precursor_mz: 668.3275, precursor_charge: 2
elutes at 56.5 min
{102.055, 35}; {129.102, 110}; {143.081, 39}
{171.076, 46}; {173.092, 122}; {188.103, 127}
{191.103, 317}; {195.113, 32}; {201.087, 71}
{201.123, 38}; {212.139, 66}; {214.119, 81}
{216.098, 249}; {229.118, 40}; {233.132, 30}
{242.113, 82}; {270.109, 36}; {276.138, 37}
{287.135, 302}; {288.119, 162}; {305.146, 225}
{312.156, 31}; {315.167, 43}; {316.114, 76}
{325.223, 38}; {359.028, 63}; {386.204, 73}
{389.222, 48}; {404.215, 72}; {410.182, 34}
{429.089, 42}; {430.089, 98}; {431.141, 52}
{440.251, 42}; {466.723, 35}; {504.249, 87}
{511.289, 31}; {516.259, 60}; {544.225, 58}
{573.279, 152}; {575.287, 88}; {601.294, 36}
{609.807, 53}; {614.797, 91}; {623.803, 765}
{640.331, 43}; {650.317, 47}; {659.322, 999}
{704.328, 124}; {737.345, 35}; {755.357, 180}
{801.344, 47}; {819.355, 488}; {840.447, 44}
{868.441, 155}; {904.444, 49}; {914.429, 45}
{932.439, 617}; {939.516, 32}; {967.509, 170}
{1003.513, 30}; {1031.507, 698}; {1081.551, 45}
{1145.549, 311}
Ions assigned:
y(2)	191.10
y(3)	305.15
y(4)	404.22
b(2)	276.14
b(3)	389.22
b(4)	504.25
b(5)	575.29
b(6)	704.33
b(7)	819.36
b(7) 2+	410.18
b(8)	932.44
b(8) 2+	466.72
b(9)	1031.51
b(9) 2+	516.26
b(10)	1145.55
b(10) 2+	573.28
b(11) 2+	623.80
y(2)-H2O	173.09
y(3)-H2O	287.14
y(3)-NH3	288.12
y(4)-H2O	386.20
b(2)-CH4SO	212.14
b(3)-CH4SO	325.22
b(4)-CH4SO	440.25
b(5)-CH4SO	511.29
b(6)-CH4SO	640.33
b(7)-CH4SO	755.36
b(7)-H2O	801.34
b(8)-CH4SO	868.44
b(8)-H2O	914.43
b(9)-CH4SO	967.51
b(10)-CH4SO	1081.55
b(11)-H2O 2+	614.80
a(8)	904.44
a(9)	1003.51
parent-H2O 2+	659.32
internal NT-CO	188.10
internal AE	201.09
internal LD-CO	201.12
internal VN	214.12
internal NT	216.10
internal LD	229.12
internal VNT	315.17
internal DAE	316.11
internal DAED	431.14
E immonium	102.06
Call: KM[Oxidation]LDAEDIVNTA
ID confidence: 0.99
Other contenders: none
Theoretical neutral mass: 1334.6388 Da; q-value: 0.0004; Source protein: Alpha-actinin-4 (ACTN4, O43707); Residues: 239-250; Neutral mass: 1334.640 Da; Stretches of unproven order: K1-M2

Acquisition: Organism(s): Homo sapiens. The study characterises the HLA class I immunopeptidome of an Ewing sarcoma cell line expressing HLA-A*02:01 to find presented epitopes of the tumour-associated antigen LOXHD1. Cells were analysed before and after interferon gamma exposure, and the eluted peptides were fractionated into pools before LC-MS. The sample: run type: fraction series; strain: SK-N-MC expressing HLA-A*02:01; material: cells; health: Ewing sarcoma; treatment: interferon gamma; dose: 100 IU/mL; time: 24 h; extract: HLA class I peptides (bb7.2 immunoprecipitation); fraction: 10. No digest: the peptides were measured without adding a protease. Instrument = Orbitrap Fusion; fragmentation = HCD.